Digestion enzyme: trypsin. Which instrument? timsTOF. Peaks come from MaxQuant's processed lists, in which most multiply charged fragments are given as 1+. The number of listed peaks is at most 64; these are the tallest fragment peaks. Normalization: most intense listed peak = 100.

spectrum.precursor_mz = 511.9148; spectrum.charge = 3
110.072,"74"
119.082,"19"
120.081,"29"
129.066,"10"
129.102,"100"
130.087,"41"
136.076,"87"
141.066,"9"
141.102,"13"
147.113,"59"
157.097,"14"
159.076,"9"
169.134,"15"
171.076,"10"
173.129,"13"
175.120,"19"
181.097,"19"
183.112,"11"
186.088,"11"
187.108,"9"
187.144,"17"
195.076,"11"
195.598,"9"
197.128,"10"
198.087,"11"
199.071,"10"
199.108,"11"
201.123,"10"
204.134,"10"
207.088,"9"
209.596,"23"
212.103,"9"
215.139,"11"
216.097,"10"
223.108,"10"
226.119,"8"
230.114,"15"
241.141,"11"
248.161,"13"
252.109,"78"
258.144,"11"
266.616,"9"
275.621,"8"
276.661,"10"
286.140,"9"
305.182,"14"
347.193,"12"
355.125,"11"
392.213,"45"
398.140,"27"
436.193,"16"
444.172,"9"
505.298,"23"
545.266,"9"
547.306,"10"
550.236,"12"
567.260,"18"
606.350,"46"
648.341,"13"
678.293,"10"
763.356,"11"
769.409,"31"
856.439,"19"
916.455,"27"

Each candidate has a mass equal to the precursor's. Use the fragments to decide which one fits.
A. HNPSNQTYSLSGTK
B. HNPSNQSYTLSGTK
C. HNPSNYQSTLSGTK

HNPSNQSYTLSGTK, labeled B.

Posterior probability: 0.99
Explained peaks: 110.072 (imm. H) | 129.102 (y1-H2O) | 130.087 (y1-NH3) | 136.076 (imm. Y) | 141.066 (internal-GT-H2O) | 147.113 (y1) | 159.076 (internal-GT) | 173.129 (internal-LS-CO) | 183.112 (internal-LS-H2O) | 187.144 (internal-TL-CO) | 197.128 (internal-TL-H2O) | 198.087 (internal-QS-H2O) | 201.123 (internal-LS) | 209.596 (b4-H2O++) | 212.103 (internal-NP) | 215.139 (internal-TL) | 216.097 (internal-QS) | 248.161 (y2) | 252.109 (b2) | 258.144 (internal-LSG) | 266.616 (b5-H2O++) | 275.621 (b5++) | 305.182 (y3) | 392.213 (y4) | 436.193 (b4) | 505.298 (y5) | 550.236 (b5) | 606.350 (y6) | 678.293 (b6) | 769.409 (y7) | 856.439 (y8)